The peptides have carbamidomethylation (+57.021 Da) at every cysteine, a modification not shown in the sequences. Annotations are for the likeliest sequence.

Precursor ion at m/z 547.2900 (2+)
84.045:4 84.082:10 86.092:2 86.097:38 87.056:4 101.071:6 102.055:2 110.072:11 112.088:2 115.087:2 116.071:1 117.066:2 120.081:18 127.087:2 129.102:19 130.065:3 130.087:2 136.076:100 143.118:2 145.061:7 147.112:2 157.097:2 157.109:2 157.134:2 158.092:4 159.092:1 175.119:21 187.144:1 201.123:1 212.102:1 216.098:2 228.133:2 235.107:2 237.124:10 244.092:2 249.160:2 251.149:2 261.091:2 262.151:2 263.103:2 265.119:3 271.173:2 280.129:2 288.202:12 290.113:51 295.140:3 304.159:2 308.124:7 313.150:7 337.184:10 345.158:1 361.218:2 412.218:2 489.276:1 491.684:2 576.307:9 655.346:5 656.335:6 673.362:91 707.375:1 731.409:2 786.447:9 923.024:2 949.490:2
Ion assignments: 175.119 y1 | 262.151 y2 | 361.218 y3 | 489.276 y4 | 576.307 y5 | 673.362 y6 | 337.184 y6++ | 786.447 y7 | 145.061 b1 | 308.124 b2 | 157.109 y1-H2O | 158.092 y1-NH3 | 655.346 y6-H2O | 656.335 y6-NH3 | 290.113 b2-H2O | 117.066 a1 | 280.129 a2 | 216.098 int(SQ) | 228.133 int(QV) | 295.140 int(PSQ-H2O) | 313.150 int(PSQ) | 412.218 int(PSQV) | 84.045 Q-NH3 immonium | 86.097 L/I immonium | 101.071 Q immonium | 112.088 R-NH3 immonium | 136.076 Y immonium
Putative IDs:
1. [+43.0058]-TYLPSQVSR: 90%
Mods: carbamylation on the N-terminus
Elemental formula: C47H76N14O16
Theoretical neutral mass: 1092.5564 Da
Mass error: +8.3 ppm
Bonds covered: 8 of 8
Source protein: Coatomer subunit beta' (COPB2, P35606)
Position in protein: 760-768
Protein's organism: Homo sapiens
Observed mass: 1092.565 Da
Order not shown by the fragments: none

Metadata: The sample was obtained from Homo sapiens. Experimental condition: material: lung tissue; clinical group: adjacent non-tumor lung; method: label-free LC-MS/MS, Q Exactive, basic reversed-phase fractionation; fraction: bRPLC fraction 10. Cleaved with trypsin. These are HCD spectra.